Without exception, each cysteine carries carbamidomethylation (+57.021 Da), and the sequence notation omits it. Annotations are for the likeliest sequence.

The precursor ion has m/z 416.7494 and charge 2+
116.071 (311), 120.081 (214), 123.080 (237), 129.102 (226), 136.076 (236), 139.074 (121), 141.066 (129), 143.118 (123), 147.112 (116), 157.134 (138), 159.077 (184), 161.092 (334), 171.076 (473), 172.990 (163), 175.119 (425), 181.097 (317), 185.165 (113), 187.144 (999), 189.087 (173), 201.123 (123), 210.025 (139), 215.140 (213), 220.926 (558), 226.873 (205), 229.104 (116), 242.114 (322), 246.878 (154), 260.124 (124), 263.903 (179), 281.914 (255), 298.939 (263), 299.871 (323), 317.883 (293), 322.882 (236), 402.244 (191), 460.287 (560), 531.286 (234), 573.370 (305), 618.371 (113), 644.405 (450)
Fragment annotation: 175.119: y1, 460.287: y4, 573.370: y5, 644.405: y6, 189.087: b2, 260.124: b3, 171.076: b2-H2O, 242.114: b3-H2O, 161.092: a2
Peptide: TSAIATLR
Estimated probability: 0.95
Mods: none
Matched intensity: 30%
Cleavages seen: 4 of 7
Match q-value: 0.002
From protein: Alpha-1,4 glucan phosphorylase (Synpcc7942_0244, Q31RP3)
Protein positions: 51-58
Species: Synechococcus elongatus
Neutral mass: 831.484 Da

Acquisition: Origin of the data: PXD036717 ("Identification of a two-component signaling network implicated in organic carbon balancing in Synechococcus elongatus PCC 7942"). Material from Synechococcus elongatus PCC 7942 = FACHB-805 was analysed. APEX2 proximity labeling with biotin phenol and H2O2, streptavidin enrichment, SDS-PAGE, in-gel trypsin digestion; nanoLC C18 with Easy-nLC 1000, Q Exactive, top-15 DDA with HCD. Sample conditions: strain: PCC 7942; material: cells; genotype: sucrose export strain (CscB-SPS); extract: streptavidin-enriched biotinylated proteins; comparison: ManS-APEX2 bait versus parent strain without fusion. Digested with trypsin. Which instrument? Q Exactive. Fragments with a clear isotope pattern were recalculated as singly charged ions.